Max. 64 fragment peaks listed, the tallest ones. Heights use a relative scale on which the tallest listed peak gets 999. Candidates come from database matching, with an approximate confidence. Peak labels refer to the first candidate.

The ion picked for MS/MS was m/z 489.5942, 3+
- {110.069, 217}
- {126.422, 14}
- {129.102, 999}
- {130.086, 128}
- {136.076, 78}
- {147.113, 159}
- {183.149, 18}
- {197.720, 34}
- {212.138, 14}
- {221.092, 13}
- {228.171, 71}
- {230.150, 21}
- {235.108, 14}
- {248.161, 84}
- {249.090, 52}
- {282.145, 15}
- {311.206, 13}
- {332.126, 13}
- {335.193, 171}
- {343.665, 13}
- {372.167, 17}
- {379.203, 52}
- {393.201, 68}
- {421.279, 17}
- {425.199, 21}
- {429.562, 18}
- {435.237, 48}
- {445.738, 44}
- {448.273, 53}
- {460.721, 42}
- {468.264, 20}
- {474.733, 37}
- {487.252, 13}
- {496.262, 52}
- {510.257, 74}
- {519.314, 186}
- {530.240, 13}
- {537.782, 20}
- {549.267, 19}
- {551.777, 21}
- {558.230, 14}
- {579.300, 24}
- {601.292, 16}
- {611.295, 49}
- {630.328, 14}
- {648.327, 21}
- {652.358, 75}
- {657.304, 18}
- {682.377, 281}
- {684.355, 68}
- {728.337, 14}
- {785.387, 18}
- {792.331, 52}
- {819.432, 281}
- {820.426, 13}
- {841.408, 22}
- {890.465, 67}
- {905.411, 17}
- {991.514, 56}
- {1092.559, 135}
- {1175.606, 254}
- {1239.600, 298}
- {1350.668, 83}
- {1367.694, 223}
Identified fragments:
* 147.113 = y1
* 248.161 = y2
* 335.193 = y3
* 448.273 = y4
* 519.314 = y5
* 682.377 = y6
* 819.432 = y7
* 890.465 = y8
* 445.738 = y8^2
* 991.514 = y9
* 496.262 = y9^2
* 1092.559 = y10
* 1239.600 = y11
* 1367.694 = y12
* 684.355 = y12^2
* 228.171 = b2
* 648.327 = b6
* 785.387 = b7
* 393.201 = b7^2
* 474.733 = b8^2
* 510.257 = b9^2
* 129.102 = y1-H2O
* 130.086 = y1-NH3
* 230.150 = y2-H2O
* 487.252 = y9-H2O^2
* 537.782 = y10-H2O^2
* 1175.606 = y11-CH4SO
* 611.295 = y11-H2O^2
* 1350.668 = y12-NH3
* 311.206 = b3-CH4SO
* 630.328 = b6-H2O
* 235.108 = internal-YA
* 249.090 = internal-M(ox)T
* 372.167 = internal-AHY
* 110.069 = imm H
* 136.076 = imm Y
Peptide call: VKM(ox)TTAHYAISTK, probability 0.99
Chemical formula: C64H107N17O20S; Precursor error: +0.6 ppm; Bonds covered: 12 of 12; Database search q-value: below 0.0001; Organism: Sordaria macrospora; Precursor neutral mass: 1465.761 Da; Order not shown by the fragments: none

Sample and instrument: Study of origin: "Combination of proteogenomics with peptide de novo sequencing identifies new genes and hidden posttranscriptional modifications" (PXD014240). The sample analysed here came from Sordaria macrospora. Conditions of this sample: strain: R19027 (wild type); genotype: wild type; genome: PRJNA391581; material: mycelium; time: 7 days; medium: BMM liquid medium; method: trypsin digestion, pH 8. Digestion protease: trypsin.